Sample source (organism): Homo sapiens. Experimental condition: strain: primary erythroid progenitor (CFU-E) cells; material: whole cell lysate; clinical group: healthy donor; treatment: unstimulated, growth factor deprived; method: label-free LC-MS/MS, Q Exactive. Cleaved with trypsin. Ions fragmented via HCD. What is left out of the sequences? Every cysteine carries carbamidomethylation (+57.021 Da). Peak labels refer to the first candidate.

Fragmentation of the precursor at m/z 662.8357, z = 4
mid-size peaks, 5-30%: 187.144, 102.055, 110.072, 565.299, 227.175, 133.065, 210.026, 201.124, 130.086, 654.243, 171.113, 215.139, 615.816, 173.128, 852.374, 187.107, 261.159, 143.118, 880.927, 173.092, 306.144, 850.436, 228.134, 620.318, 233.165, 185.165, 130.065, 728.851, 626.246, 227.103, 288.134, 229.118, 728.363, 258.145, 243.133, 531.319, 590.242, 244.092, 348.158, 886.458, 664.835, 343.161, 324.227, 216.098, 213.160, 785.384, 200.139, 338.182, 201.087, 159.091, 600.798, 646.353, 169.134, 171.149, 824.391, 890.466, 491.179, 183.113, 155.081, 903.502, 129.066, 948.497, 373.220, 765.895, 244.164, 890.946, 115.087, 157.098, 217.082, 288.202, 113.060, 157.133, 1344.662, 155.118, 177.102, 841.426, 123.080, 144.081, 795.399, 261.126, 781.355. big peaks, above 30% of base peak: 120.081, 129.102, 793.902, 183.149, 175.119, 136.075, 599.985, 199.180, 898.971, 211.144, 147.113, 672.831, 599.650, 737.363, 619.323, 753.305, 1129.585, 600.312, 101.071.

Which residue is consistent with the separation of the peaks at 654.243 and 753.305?
That is a gap of 99.062, so it matches valine (V) (residue mass 99.068).

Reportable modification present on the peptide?
Yes. What should be reported: oxidation on M4.

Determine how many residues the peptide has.
Its length is 22 residues.

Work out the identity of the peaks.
[(175.119, "y1+ +R"), (531.319, "y4+ +LKD"), (646.353, "y5+ +D"), (903.502, "y7+ +EK"), (1129.585, "y9+ +PE"), (565.299, "y9++"), (615.816, "y10++ +T"), (1344.662, "y11+ +N"), (672.831, "y11++"), (737.363, "y12++ +E"), (793.902, "y13++ +I"), (850.436, "y14++ +I"), (898.971, "y15++ +P"), (599.650, "y15+++"), (948.497, "y16++ +V"), (654.243, "b5+"), (753.305, "b6+ +V"), (852.374, "b7+ +V"), (886.458, "y7-NH3+"), (728.363, "y12-H2O++"), (728.851, "y12-NH3++"), (785.384, "y13-NH3++"), (841.426, "y14-H2O++"), (890.466, "y15-NH3++"), (590.242, "b5-CH4SO+"), (626.246, "a5+"), (324.227, "int PII"), (491.179, "int DDM[Oxidation]L"), (102.055, "immonium E"), (136.075, "immonium Y"), (599.985, "y15+++ isotope")]

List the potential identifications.
YDDM[Oxidation]LVVPIIENTPEEKDLKDR, confident, 99%

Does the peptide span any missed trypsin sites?
2 left uncut: after K17 and K20.

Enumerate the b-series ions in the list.
b5, b6 and b7.

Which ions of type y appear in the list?
y1, y4, y5, y7, y9, y10, y11, y12, y13, y14, y15 and y16.

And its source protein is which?
Methylthioribulose-1-phosphate dehydratase (APIP, Q96GX9), residues 155 to 176.